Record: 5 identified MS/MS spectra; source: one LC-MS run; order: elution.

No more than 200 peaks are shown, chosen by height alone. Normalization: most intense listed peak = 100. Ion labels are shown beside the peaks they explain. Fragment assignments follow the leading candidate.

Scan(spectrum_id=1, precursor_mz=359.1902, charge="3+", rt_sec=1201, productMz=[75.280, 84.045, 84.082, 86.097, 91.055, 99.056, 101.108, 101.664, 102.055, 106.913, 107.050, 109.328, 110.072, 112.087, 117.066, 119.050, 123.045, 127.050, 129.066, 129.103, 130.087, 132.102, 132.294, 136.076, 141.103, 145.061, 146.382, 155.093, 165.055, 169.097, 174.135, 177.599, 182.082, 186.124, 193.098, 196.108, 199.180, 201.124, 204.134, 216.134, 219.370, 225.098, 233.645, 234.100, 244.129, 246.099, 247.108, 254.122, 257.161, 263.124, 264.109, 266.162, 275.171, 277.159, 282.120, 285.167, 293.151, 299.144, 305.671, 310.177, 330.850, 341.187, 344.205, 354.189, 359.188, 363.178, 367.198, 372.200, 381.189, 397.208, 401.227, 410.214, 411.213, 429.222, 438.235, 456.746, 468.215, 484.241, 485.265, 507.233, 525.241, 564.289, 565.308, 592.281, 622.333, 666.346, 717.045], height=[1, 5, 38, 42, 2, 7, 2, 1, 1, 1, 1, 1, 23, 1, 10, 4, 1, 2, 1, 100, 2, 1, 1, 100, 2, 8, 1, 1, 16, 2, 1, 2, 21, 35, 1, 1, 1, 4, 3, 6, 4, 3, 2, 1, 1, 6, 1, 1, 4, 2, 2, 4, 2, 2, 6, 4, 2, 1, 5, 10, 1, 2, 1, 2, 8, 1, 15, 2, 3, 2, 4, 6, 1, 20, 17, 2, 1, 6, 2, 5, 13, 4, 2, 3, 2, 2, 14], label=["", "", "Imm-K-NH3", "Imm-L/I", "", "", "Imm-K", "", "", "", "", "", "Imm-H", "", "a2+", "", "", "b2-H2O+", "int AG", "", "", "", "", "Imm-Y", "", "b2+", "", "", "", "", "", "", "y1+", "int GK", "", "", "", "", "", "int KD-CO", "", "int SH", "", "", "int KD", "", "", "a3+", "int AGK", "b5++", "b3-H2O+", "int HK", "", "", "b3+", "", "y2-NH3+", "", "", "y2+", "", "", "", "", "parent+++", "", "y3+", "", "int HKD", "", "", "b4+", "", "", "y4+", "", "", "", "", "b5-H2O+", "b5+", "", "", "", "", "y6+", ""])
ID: GSHKDLAGKY, 99%
Formula: C47H74N14O15
Likely co-fragmented peptide: RQSGYSSKY (3+, m/z 359.18): b2+ 285.167, b3+ 372.200, y3+ 397.208, b4+ 429.222, y4+ 484.241, b5+ 592.281

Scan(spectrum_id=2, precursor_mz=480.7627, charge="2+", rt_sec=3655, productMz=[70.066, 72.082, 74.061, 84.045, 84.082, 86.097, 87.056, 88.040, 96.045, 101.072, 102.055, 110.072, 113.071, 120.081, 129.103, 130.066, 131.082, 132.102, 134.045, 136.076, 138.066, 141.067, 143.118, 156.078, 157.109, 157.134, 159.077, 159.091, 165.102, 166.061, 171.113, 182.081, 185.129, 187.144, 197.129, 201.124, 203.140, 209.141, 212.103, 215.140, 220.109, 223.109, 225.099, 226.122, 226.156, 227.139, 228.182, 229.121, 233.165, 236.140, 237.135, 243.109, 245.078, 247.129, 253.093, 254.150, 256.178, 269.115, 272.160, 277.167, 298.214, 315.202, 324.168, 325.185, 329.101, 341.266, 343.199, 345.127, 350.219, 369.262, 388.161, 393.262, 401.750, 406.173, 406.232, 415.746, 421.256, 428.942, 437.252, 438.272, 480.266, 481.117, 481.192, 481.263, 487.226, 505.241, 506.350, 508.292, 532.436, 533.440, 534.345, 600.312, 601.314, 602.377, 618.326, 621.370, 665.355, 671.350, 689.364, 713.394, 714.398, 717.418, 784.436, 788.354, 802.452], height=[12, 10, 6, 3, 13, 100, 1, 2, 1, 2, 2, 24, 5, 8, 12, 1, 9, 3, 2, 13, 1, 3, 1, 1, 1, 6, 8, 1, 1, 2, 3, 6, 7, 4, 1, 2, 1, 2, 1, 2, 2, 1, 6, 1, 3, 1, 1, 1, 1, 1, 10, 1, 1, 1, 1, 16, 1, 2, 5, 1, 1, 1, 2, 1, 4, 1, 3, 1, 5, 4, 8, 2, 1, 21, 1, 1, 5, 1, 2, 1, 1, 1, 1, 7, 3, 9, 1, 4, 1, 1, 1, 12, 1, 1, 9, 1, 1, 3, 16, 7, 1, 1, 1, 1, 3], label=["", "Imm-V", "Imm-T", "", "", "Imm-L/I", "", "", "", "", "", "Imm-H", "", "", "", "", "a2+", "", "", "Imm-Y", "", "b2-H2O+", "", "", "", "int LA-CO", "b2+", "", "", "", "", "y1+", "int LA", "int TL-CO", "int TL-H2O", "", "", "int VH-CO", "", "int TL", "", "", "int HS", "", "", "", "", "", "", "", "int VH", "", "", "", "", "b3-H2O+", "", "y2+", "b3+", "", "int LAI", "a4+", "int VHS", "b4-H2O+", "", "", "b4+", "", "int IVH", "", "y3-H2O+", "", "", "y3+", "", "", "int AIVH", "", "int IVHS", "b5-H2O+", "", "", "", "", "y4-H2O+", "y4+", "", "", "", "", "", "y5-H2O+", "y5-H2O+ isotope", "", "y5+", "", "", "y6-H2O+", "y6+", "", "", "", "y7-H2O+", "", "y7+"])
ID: GTLAIVHSY, 99%
Formula: C44H69N11O13

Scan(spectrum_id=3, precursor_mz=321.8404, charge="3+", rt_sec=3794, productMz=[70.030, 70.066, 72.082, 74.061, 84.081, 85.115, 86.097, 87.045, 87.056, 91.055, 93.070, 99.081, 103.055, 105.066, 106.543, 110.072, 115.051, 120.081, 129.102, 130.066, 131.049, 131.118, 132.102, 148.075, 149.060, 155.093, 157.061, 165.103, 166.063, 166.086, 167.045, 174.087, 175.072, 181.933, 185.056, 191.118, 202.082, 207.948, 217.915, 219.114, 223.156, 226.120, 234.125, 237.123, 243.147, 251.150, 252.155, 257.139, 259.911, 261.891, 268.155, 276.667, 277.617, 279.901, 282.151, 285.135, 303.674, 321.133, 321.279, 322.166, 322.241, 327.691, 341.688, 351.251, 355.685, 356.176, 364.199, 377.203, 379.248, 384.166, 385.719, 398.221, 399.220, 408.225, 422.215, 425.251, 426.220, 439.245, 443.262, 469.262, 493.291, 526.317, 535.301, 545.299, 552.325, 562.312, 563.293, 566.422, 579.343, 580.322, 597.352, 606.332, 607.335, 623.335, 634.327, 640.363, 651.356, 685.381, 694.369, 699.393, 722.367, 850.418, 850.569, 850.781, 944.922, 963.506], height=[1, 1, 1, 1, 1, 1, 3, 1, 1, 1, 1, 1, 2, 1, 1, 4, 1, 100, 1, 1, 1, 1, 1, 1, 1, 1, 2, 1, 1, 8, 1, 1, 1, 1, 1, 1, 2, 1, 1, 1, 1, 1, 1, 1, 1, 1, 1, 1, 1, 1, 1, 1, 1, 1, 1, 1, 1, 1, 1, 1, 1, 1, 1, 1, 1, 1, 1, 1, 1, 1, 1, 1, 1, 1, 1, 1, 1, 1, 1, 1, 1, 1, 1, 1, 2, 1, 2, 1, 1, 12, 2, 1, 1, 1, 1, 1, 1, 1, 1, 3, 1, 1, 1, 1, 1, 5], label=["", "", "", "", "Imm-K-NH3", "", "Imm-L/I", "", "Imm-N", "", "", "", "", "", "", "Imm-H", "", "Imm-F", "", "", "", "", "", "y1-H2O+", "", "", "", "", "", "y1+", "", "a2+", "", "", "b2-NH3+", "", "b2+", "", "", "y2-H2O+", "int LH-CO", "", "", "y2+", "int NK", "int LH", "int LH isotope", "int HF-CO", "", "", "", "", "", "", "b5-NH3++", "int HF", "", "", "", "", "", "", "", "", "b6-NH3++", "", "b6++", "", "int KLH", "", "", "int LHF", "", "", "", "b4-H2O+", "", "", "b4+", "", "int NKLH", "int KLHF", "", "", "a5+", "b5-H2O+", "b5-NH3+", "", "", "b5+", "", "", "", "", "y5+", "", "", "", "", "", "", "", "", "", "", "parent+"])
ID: SNKLHFAF, 90%
Formula: C46H66N12O11

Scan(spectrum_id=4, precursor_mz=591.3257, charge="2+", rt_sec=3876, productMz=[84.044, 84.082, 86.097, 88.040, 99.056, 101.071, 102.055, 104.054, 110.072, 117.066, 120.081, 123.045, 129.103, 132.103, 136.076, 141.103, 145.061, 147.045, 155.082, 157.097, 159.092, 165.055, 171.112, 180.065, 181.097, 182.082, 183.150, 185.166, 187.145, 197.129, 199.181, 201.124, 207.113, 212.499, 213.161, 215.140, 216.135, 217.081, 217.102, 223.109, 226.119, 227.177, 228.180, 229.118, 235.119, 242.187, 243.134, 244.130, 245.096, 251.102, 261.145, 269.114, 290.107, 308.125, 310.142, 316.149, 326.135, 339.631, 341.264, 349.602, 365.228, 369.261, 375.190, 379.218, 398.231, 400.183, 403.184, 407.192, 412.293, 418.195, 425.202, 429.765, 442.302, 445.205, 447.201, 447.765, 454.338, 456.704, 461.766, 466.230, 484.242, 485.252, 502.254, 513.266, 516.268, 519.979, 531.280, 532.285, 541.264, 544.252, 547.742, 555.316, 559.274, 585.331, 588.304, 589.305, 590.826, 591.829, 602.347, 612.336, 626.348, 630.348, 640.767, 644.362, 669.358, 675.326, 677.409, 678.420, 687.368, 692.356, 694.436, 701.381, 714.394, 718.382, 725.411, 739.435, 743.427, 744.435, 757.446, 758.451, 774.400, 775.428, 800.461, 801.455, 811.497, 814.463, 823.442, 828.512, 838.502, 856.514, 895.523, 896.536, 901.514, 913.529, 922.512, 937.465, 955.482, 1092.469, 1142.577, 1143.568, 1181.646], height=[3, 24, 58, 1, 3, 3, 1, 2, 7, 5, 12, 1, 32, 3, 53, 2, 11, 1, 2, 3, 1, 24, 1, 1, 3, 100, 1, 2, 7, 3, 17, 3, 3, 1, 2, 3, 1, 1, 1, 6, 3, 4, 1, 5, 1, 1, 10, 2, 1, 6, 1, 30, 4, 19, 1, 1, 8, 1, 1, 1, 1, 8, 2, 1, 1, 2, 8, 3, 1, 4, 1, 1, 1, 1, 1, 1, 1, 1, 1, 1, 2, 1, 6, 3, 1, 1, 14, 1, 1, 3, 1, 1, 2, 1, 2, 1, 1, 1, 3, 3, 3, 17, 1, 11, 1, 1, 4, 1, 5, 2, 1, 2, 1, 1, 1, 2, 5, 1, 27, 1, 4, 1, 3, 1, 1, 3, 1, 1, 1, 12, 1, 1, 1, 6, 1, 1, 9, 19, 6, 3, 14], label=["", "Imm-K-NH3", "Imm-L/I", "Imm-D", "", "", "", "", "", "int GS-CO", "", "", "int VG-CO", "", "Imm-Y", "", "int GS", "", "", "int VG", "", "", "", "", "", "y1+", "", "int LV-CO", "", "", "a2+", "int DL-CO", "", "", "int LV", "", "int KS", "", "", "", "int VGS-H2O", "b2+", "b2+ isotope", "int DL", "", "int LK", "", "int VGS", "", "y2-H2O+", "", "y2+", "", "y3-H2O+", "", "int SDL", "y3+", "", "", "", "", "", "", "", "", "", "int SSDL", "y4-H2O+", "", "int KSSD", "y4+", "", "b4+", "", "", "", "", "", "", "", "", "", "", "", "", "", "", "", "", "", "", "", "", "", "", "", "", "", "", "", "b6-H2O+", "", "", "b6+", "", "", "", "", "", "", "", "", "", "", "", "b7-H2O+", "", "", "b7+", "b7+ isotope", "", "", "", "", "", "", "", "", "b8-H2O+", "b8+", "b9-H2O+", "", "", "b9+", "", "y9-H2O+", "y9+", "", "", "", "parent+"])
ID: LLKSSDLVGSY, 99%
Formula: C53H88N12O18

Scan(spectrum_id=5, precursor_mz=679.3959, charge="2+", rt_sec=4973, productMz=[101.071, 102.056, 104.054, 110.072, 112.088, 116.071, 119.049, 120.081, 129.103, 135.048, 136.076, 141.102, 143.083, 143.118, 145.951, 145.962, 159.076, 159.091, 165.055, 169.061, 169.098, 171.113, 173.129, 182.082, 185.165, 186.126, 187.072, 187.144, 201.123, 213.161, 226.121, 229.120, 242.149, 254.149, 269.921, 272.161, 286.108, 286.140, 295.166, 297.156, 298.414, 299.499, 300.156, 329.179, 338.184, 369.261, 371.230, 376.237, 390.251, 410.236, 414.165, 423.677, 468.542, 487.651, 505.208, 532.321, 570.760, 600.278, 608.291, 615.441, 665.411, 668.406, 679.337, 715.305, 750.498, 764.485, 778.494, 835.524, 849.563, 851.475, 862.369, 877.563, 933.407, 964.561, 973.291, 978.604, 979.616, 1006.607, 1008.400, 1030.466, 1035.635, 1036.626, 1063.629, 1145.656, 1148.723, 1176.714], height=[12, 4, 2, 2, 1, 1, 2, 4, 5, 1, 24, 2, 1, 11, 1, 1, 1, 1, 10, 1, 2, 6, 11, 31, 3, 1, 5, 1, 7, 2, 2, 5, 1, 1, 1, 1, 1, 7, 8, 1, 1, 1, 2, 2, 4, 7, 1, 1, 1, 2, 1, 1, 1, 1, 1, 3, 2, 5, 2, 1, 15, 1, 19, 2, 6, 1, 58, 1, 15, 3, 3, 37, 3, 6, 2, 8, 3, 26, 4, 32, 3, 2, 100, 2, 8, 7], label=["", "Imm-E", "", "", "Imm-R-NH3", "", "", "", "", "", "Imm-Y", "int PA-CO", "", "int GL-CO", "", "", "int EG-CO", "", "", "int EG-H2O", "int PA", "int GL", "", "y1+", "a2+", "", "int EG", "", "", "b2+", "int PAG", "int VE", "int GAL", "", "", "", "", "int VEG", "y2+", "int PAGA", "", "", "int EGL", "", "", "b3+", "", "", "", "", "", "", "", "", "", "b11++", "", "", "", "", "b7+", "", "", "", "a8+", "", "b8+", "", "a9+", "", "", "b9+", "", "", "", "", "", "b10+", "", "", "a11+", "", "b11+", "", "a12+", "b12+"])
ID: LVRPAGALVEGLY, 99%
Formula: C63H104N16O17
Likely co-fragmented peptide: SLQPAFDFDRY (2+, m/z 679.83): b2+ 201.123, y2+ 338.184, y4+ 600.278, y5+ 715.305, y6+ 862.369, y7+ 933.407, y8+ 1030.466

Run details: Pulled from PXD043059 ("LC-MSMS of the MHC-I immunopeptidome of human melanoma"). Source species: Homo sapiens. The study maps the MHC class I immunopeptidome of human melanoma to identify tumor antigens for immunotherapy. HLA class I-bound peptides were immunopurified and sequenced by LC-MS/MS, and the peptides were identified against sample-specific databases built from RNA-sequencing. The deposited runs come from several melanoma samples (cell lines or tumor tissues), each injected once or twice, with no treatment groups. The spectra come from peptides that were not subjected to protease digestion. MS instrument: orbitrap.